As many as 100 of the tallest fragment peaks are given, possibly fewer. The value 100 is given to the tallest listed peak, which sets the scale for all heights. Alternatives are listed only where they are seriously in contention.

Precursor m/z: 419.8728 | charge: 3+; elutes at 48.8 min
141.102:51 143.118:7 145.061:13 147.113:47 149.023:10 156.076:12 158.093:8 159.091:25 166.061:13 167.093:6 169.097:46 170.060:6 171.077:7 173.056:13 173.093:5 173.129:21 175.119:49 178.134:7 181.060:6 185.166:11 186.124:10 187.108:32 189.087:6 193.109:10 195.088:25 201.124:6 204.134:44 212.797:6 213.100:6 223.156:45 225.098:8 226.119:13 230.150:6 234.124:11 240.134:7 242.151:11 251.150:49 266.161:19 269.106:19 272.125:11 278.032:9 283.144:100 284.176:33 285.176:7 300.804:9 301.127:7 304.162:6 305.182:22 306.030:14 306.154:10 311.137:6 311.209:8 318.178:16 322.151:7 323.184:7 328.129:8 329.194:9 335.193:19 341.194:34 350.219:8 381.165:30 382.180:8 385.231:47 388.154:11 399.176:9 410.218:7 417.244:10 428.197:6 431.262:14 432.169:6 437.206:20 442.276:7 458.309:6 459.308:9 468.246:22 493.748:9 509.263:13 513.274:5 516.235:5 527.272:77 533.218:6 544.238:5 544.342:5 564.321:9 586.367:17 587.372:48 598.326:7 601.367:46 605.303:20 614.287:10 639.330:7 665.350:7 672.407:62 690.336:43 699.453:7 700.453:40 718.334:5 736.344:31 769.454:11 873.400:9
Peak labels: [(147.113, "y1 +K"), (204.134, "y2 +G"), (305.182, "y3 +T"), (468.246, "y4 +Y"), (605.303, "y5 +H"), (736.344, "y6 +M"), (873.400, "y7 +H"), (437.206, "y7++"), (493.748, "y8++ +L"), (173.056, "b2 +GD"), (272.125, "b3 +V"), (186.124, "y2-H2O"), (187.108, "y2-NH3"), (718.334, "y6-H2O"), (428.197, "y7-H2O++"), (145.061, "a2")]
Likeliest peptide: GDVLHMHYTGK
Confidence in the match: confident, 99%
Could also be: n/a
Precursor mass error: -0.5 ppm; Explained intensity: 18%; Bond coverage: 9 of 10; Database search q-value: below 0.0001; Measured neutral mass: 1256.597 Da
Further peaks fit a co-eluting peptide: APAGILNGK/2 at m/z 420.75, with b2 169.097, b3 240.134, y3 318.178, y4 431.262, y5 544.342, y6 601.367, y7 672.407, y8 769.454

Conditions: Source species: Rattus norvegicus. Sample details: strain: Sprague-Dawley; material: liver; treatment: disulfiram; dose: 100 mg/kg body weight; medium: standard diet; time: 12 weeks. The sample was digested using trypsin. Recorded with HCD fragmentation (instrument: Q Exactive).